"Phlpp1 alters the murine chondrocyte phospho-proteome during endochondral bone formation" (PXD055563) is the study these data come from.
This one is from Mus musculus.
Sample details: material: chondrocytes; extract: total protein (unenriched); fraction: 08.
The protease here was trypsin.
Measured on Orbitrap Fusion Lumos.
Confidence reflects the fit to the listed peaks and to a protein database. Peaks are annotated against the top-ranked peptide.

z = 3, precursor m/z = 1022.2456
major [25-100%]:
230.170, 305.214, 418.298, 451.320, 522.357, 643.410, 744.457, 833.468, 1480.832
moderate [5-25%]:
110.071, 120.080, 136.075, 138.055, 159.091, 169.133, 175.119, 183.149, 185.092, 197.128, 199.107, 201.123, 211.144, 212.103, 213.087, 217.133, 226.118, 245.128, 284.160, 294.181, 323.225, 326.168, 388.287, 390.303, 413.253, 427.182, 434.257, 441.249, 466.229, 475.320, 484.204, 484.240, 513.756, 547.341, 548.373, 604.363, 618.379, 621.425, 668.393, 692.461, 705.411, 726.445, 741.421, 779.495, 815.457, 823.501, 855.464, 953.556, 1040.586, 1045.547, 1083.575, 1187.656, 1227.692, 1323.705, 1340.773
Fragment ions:
120.080	imm F
169.133	internal-PV-CO
183.149	internal-PL-CO
197.128	internal-PV
199.107	internal-TP
211.144	internal-PL
217.133	internal-PF-CO
226.118	internal-PQ
245.128	internal-PF
294.181	internal-PPV
305.214	whole tag
326.168	internal-PLD
390.303	a1
418.298	b1
441.249	internal-FPPV
451.320	y1
484.240	internal-PLDTG
522.357	y2
621.425	y3
643.410	b3
692.461	y4
726.445	b4-H2O
744.457	b4
779.495	y5
823.501	b5-H2O
953.556	y7
1040.586	y8
1187.656	y9
1227.692	b9
1340.773	b10
1480.832	y12
Best hit: (tmtpro)-LPQTPLDTGIPFPPVFSSSSAVAK(tmtpro)
Assignment confidence: 0.99
Monoisotopic mass: 3063.7142 Da
Intensity explained: 60%
Species: Mus musculus
Observed mass: 3063.715 Da